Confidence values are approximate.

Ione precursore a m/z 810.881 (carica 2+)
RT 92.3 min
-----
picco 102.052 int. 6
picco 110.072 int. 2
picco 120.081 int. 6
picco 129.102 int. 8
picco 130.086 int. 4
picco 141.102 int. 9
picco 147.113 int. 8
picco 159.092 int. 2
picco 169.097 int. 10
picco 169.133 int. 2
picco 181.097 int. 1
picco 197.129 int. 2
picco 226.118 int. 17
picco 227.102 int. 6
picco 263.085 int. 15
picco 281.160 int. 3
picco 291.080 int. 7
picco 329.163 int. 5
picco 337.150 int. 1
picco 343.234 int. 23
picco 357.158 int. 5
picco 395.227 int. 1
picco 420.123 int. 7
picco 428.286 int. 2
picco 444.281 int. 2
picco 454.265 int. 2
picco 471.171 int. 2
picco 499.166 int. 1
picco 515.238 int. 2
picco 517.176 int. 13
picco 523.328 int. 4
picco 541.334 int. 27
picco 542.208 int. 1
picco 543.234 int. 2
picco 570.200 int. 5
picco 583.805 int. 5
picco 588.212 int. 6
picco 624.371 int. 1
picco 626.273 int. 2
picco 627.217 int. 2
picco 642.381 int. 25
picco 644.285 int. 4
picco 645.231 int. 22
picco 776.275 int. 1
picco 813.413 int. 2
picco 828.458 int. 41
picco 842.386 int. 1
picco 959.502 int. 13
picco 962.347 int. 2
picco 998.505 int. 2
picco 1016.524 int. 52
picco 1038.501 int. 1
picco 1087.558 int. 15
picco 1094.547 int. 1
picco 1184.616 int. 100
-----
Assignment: C[+57.0215]FEPAGMWTPTPVK (0.99)
Calculated monoisotopic mass: 1619.7476 Da
Backbone bonds with an ion: 10 of 13
Taxon: Drosophila melanogaster
Order not shown by the fragments: C1-E3, P12-V13
Ions assigned: 1184.616 = y11+, 1016.524 = y9+, 828.458 = y7+, 541.334 = y5+, 642.381 = y6+, 343.234 = y3+, 226.118 = internal PAG, 1087.558 = y10+, 959.502 = y8+, 169.097 = internal PA, 141.102 = internal PA-CO, 129.102 = y1-H2O+, 147.113 = y1+, 227.102 = internal EP, 120.081 = imm F, 357.158 = internal PAGM, 583.805 = y11-H2O++, 523.328 = y5-H2O+, 644.285 = internal PAGMWT, 130.086 = y1-NH3+, 197.129 = internal PV, 159.092 = imm W, 543.234 = internal PAGMW, 169.133 = internal PV-CO, 998.505 = y9-H2O+, 444.281 = y4+, 624.371 = y6-H2O+, 395.227 = internal PTPV

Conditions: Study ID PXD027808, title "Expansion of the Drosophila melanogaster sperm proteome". This one is from Drosophila melanogaster. For digestion, trypsin was used. What were the spectra measured on? Q Exactive.